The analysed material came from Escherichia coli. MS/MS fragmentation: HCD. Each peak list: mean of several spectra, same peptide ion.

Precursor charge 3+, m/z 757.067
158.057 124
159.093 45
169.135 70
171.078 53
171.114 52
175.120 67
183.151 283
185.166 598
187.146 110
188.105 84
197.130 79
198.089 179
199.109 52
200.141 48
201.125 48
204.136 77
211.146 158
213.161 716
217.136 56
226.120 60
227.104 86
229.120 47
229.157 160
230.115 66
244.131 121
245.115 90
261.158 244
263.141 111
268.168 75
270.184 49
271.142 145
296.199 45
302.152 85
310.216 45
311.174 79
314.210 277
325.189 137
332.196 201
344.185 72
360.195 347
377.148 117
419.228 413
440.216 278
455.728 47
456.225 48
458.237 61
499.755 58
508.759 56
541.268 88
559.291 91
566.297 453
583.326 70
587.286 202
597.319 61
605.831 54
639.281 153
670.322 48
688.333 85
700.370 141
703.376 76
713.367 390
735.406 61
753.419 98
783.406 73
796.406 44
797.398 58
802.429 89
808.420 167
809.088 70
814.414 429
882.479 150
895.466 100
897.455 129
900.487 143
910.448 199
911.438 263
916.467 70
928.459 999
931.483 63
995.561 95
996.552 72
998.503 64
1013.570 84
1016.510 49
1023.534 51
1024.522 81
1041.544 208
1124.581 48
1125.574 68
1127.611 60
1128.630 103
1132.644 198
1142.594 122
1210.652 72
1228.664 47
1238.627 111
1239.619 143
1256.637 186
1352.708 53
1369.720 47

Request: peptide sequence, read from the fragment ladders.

Since the precursor at m/z 757.067 has charge 3+, its neutral mass is 2268.179 Da.

y ladder from the C-terminus, baseline water + proton = 19.018:
y2 204.136: +185.118 = a mass that would fit G + K
y3 261.158: +57.022 = G
y4 332.196: +71.038 = A
y5 419.228: +87.032 = S
y6 566.297: +147.069 = F
y7 713.367: +147.070 = F
y8 814.414: +101.047 = T
y9 928.459: +114.045 = N
y10 1041.544: +113.085 = L/I
y11 1142.594: +101.050 = T
y12 1256.637: +114.043 = N
y13 1369.720: +113.083 = L/I
Subtract the last y ion from the whole peptide (MH+): 899.47 = a gap, left open

b series from the N-terminal end, starting value H+ (1.007):
b2 213.161: +212.154 = a mass that would fit L/I + V
b3 314.210: +101.049 = T
b ion 753.419: +439.209 = a gap, left open
b ion 900.487: +147.068 = F
b ion 1013.570: +113.083 = L/I
b ion 1127.611: +114.041 = N
b ion 1228.664: +101.053 = T

These singly charged ions give only part of the sequence: [212.154]T[439.209]FLNTLNTFFSAG[185.118]. L = Leu or Ile.

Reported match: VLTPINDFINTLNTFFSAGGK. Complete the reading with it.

The gap of 212.154 is VL, calculated 212.152.
The gap of 439.209 is PIND, calculated 439.207.
The gap of 185.118 is GK, calculated 185.116.
The whole peptide comes to 2268.179 Da, against 2268.179 measured.

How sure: 99%
Assignments:
* 928.46 = y9
* 213.16 = b2
* 185.17 = a2
* 566.30 = y6
* 814.41 = y8
* 419.23 = y5
* 713.37 = y7
* 183.15 = internal PI-CO
* 440.22 = internal PIND
* 314.21 = b3
* 911.44 = y9-NH3
* 261.16 = y3
* 1041.54 = y10
* 587.29 = internal PINDF
* 332.20 = y4
* 910.45 = y9-H2O
* 1256.64 = y12
* 211.15 = internal PI
* 882.48 = b8-H2O
* 1239.62 = y12-NH3
* 900.49 = b8
* 700.37 = internal PINDFI
* 325.19 = internal PIN
* 1142.59 = y11
* 244.13 = y3-NH3
* 377.15 = internal NDF
* 1238.63 = y12-H2O
* 753.42 = b7
* 995.56 = b9-H2O
* 1013.57 = b9
* 1024.52 = y10-NH3
* 204.14 = y2
* 996.55 = b9-NH3
* 1210.65 = b11-H2O
* 1125.57 = y11-NH3
* 735.41 = b7-H2O
* 1127.61 = b10
* 171.11 = internal TP-CO
* 199.11 = internal TP
* 1023.53 = y10-H2O
* 1124.58 = y11-H2O
* 456.23 = y9-H2O²⁺ 13C
* 455.73 = y9-H2O²⁺
* 1228.66 = b11
* 1369.72 = y13
* 296.20 = b3-H2O
* 796.41 = y8-H2O